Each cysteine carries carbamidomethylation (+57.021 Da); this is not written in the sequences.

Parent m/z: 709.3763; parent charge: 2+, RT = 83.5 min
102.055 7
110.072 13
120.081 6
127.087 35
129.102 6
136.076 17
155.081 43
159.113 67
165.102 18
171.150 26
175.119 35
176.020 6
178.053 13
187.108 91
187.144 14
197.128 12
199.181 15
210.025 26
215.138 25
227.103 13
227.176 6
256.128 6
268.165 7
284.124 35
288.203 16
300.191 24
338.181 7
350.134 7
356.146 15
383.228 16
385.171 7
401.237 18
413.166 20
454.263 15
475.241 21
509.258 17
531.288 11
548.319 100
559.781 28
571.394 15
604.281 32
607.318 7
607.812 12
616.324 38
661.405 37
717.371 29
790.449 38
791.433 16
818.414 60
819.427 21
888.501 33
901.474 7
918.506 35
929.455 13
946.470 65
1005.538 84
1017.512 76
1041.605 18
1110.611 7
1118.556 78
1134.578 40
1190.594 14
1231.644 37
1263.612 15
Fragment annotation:
- y1, 175.119
- y2, 338.181
- y3, 475.241
- y4, 604.281
- y5, 717.371
- y6, 818.414
- y7, 946.470
- y8, 1017.512
- y8(2+), 509.258
- y9, 1118.556
- y9(2+), 559.781
- y10, 1231.644
- y10(2+), 616.324
- b2, 187.108
- b3, 300.191
- b4, 401.237
- y7-NH3, 929.455
- y10-H2O(2+), 607.318
- y10-NH3(2+), 607.812
- b4-H2O, 383.228
- b5-H2O, 454.263
- a2, 159.113
- internal-LT-CO, 187.144
- internal-LT-H2O, 197.128
- internal-LT, 215.138
- imm(E), 102.055
- imm(H), 110.072
- imm(Y), 136.076
Assignment: SVLTAQTIEHYR
Estimated confidence: near certain
Formula: C62H100N18O20; Mass error: +1.4 ppm; Bonds covered: 10 of 11; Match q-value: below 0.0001; Protein match: Cell division protein ZipA (zipA, Q9I3I5); Position in protein: 263-274; Observed mass: 1416.738 Da
Further peaks fit a co-eluting peptide: GPEESQELPYIR, 2+, precursor 709.35. Ions: b2 155.081, b3 284.124, y2 288.203, b4 413.166, y4 548.319, y5 661.405, y6 790.449, y7 918.506, y8 1005.538, y9 1134.578, y10 1263.612

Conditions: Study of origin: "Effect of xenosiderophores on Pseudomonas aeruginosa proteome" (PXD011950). The sample was taken from Pseudomonas aeruginosa PAO1. The sample: strain: PAO1; material: cell lysate; medium: iron-starvation medium. Digestion protease: trypsin. Note that the instrument was Q Exactive.